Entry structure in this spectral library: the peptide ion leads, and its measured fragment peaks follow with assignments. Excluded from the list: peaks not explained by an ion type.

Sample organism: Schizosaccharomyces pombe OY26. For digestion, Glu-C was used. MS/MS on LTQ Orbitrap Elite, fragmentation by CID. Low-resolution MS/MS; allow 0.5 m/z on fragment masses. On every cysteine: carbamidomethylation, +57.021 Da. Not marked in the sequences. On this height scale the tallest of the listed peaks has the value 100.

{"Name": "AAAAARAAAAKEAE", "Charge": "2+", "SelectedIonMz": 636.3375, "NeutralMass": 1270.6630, "mass_to_charge": [476.27, 512.30, 518.48, 527.51, 547.32, 563.01, 583.33, 654.40, 655.54, 725.41, 726.42, 796.46, 797.44, 924.54, 925.52], "I": [13.9, 11.1, 86.5, 100.0, 11.1, 61.3, 12.6, 33.8, 8.6, 41.2, 14.8, 86.9, 35.2, 34.7, 14.9], "ann": ["y4", "b6", "b12-H2O++", "b12++", "y5", "b13++", "b7", "b8", "b8 isotope", "b9", "b9 isotope", "b10", "b10 isotope", "b11", "b11 isotope"]}
Est. probability: 0.99

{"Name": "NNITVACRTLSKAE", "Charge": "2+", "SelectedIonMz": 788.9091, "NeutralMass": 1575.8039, "mass_to_charge": [229.16, 325.20, 342.06, 425.15, 434.35, 443.32, 524.30, 596.30, 675.01, 715.57, 731.91, 804.40, 929.41, 964.48, 965.48, 1030.41, 1035.46, 1036.49, 1115.64, 1126.47, 1134.61, 1135.75, 1143.58, 1144.59, 1218.70, 1230.64, 1231.74, 1235.60, 1236.56, 1348.79], "I": [6.9, 6.9, 26.1, 17.9, 13.0, 10.1, 14.4, 5.5, 14.2, 100.0, 10.1, 10.5, 10.2, 32.2, 17.6, 7.8, 70.4, 27.5, 8.6, 5.6, 29.7, 15.6, 40.4, 20.3, 6.9, 31.4, 18.9, 52.4, 36.3, 5.8], "ann": ["b2", "b3-NH3", "b3", "b4-H2O", "y4", "b4", "b5-H2O", "b6-NH3", "y12++", "b13++", "y13++", "y7", "b8", "y8", "y8 isotope", "b9", "y9", "y9 isotope", "a10", "b10-NH3", "y10", "y10 isotope", "b10", "b10 isotope", "y11-NH3", "b11", "b11 isotope", "y11", "y11 isotope", "y12"]}
Est. probability: 0.99

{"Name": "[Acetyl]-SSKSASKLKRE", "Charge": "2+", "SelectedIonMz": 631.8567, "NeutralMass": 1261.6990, "mass_to_charge": [304.10, 414.13, 432.19, 485.18, 503.17, 523.81, 545.25, 546.27, 558.46, 567.32, 673.40, 674.48, 718.27, 760.40, 761.45, 813.50, 814.46, 831.45, 832.43, 900.53, 918.49, 919.47, 1046.55], "I": [11.2, 15.8, 30.1, 10.6, 5.8, 13.9, 33.9, 11.6, 43.3, 58.7, 28.4, 7.1, 8.6, 53.3, 19.5, 10.2, 10.9, 67.4, 26.7, 12.8, 100.0, 43.4, 5.3], "ann": ["y2", "b4-H2O", "y3 or b4", "b5-H2O", "b5", "y9++", "y4", "y4 isotope", "b10++ or y10-H2O++", "y10++", "y5", "y5 isotope", "b7", "y6", "y6 isotope", "y7-H2O or b8-H2O", "y7-NH3 or b8-NH3", "y7", "y7 isotope", "y8-H2O", "y8", "y8 isotope", "y9"]}
Est. probability: 0.99

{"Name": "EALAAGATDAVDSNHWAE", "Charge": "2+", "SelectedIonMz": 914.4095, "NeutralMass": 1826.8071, "mass_to_charge": [296.18, 367.26, 438.30, 584.42, 639.29, 656.40, 667.42, 743.25, 748.95, 782.27, 800.26, 805.34, 841.27, 853.46, 858.28, 859.48, 871.48, 952.43, 953.43, 957.40, 970.45, 971.45, 1028.31, 1143.42, 1144.55, 1244.51, 1245.60, 1315.57, 1354.63, 1372.55, 1373.55, 1443.60, 1444.73, 1514.66], "I": [7.9, 16.5, 12.8, 14.1, 7.1, 7.3, 9.4, 19.4, 15.3, 14.0, 11.6, 23.1, 23.4, 14.0, 100.0, 22.0, 7.8, 18.2, 11.3, 33.5, 20.7, 15.7, 30.2, 51.1, 13.1, 55.3, 18.0, 18.9, 17.3, 89.8, 27.5, 46.9, 7.0, 19.5], "ann": ["b3-H2O", "b4-H2O", "b5-H2O", "b7", "y5-NH3", "y5", "b8-H2O", "y6", "y15-H2O++", "b9-H2O", "b9", "b16++ or y16-H2O++", "y7-NH3", "b10-H2O", "y7", "y7 isotope", "b10", "b11-H2O", "b11-H2O isotope", "y8", "b11", "b11 isotope", "y9", "y10", "y10 isotope", "y11", "y11 isotope", "y12", "y13-H2O", "y13", "y13 isotope", "y14", "y14 isotope", "y15"]}
Est. probability: 0.99